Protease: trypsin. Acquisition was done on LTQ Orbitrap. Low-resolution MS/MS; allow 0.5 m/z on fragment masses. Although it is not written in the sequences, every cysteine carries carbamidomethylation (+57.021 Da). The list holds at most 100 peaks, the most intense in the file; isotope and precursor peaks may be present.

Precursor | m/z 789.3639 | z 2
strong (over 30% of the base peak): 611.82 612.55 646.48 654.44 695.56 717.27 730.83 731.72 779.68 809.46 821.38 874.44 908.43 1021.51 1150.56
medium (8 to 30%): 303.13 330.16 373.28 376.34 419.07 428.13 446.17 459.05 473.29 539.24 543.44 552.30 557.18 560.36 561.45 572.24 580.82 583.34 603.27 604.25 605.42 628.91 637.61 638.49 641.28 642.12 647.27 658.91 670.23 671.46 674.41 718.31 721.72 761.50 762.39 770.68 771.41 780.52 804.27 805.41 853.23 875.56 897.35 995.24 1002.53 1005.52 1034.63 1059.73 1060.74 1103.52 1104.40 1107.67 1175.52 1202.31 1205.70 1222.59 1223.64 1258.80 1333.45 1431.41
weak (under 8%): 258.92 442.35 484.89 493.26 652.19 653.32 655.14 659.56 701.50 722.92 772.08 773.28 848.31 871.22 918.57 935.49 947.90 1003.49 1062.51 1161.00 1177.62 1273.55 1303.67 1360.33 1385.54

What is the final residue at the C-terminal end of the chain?
Lysine, K.

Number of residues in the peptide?
It contains 14 residues.

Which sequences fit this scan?
  TAFGS(ph)PQPEPLPEK (0.90)
  (ac)-MAMT(ph)LSTKAFAQR (0.05)

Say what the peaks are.
654.44 (y12-H3PO4 2+), 809.46 (y7), 671.46 (b7-H3PO4), 373.28 (y3), 1107.67 (b11-H3PO4), 583.34 (y5), 641.28 (b6), 1034.63 (y9), 897.35 (b9-H3PO4), 1258.80 (y11), 1205.70 (b11), 543.44 (b6-H3PO4), 446.17 (b5-H3PO4), 642.12 (b6 isotope), 1103.52 (y10-H3PO4), 995.24 (b9), 848.31 (b8-H2O), 1177.62 (a11)

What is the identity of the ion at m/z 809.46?
The peak at m/z 809.46 is assigned to y7, which represents the last 7 residues (PEPLPEK), charge 1+.

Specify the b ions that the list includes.
b6, b9 and b11.